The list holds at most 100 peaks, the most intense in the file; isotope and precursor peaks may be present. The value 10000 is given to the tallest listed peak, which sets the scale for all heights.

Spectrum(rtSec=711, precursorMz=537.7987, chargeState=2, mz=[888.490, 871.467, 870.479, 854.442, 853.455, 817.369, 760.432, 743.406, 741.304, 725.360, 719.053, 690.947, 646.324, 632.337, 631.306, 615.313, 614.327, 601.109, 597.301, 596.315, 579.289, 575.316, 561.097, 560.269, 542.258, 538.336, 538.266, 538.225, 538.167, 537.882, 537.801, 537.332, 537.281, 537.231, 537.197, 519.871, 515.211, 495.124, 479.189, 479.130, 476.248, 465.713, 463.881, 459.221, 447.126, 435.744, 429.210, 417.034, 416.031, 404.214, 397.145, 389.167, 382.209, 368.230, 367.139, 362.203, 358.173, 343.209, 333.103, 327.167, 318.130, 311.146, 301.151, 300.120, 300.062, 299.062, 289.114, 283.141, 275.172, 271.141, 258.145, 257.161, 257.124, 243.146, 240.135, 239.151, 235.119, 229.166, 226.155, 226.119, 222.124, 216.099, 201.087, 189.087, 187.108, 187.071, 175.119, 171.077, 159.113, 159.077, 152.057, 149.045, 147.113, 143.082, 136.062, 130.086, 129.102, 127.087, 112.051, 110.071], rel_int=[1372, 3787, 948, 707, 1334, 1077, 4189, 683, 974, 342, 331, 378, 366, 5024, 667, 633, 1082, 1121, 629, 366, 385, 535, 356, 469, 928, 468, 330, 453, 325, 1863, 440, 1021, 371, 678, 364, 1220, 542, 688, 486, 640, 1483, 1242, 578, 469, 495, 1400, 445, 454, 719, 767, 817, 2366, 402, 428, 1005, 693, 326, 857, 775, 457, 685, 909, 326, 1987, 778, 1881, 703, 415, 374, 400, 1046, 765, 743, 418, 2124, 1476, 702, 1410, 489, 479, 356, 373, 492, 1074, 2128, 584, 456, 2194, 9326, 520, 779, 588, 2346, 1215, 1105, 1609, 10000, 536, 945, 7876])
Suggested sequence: SVQKGVNSQK
Match probability: 99%
Modifications: none | Formula: C44H79N15O16 | Calculated mass: 1073.5829 Da | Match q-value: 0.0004 | Taxon: Homo sapiens | Precursor neutral mass: 1073.583 Da | Order taken from the database: S1-V2
Peaks accounted for:
y1-H2O+: 129.102
y1-NH3+: 130.086
y1+: 147.113
a2+: 159.113
b2+: 187.108
y2-H2O+: 257.161
y2-NH3+: 258.145
int(GVN): 271.141
y2+: 275.172
int(VNS-H2O): 283.141
int(VNS): 301.151
int(GVNS): 358.173
y3+: 362.203
int(VNSQ): 429.210
y8-H2O++: 435.744
y4-NH3+: 459.221
y4+: 476.248
precursor++: 537.801
y5+: 575.316
y6-H2O+: 614.327
y6-NH3+: 615.313
y6+: 632.337
y7-NH3+: 743.406
y7+: 760.432
y8-H2O+: 870.479
y8-NH3+: 871.467
y8+: 888.490

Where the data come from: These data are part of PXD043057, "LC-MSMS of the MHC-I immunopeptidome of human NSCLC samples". In terms of species, the sample is from Homo sapiens. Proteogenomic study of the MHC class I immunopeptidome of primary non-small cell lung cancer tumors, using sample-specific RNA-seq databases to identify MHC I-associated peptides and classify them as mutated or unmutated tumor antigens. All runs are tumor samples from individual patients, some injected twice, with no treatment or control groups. Conditions of this sample: material: lung tumor tissue; clinical group: non-small cell lung carcinoma; extract: MHC class I immunoprecipitation (W6/32), eluted peptides. Undigested sample; no protease applied. Data were collected on orbitrap.